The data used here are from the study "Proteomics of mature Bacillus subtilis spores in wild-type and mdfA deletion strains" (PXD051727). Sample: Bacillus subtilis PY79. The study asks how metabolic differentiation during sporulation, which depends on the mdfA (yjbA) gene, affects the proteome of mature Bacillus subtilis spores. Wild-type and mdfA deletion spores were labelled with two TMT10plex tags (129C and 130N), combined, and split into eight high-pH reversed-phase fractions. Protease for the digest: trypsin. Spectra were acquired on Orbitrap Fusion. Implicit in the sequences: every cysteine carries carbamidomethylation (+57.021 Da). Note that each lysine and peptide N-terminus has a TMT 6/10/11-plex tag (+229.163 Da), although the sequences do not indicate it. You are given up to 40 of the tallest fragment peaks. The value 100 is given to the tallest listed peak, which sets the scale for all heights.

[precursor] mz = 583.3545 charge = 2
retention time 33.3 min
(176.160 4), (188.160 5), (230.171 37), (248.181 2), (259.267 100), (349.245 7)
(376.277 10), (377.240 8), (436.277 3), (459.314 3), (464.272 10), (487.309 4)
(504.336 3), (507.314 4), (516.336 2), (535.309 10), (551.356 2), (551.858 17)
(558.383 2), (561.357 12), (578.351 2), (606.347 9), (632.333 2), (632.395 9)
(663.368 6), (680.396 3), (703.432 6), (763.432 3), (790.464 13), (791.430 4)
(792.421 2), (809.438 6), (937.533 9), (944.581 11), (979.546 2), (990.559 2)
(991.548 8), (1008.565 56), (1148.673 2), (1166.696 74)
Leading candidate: SGIVGM[Oxidation]K
Match probability: 90%
Mods: oxidation on M6
Formula: C45[13C]8H94N10[15N]2O14S
Monoisotopic mass: 1164.6942 Da
Share of listed intensity explained: 12%
Organism: Bacillus subtilis
Annotated peaks: whole tag 230.171 | y1 376.277 | a3 459.314 | b3 487.309 | y3-CH4SO 516.336 | precursor-CH4SO^2 551.356
Likely interfering peptide: FSAAGQK (2+), giving b2 464.272 | y2 504.336 | b3 535.309 | y3 561.357 | b4 606.347 | y4 632.395 | b5 663.368 | y5 703.432 | y6 790.464 | b6 791.430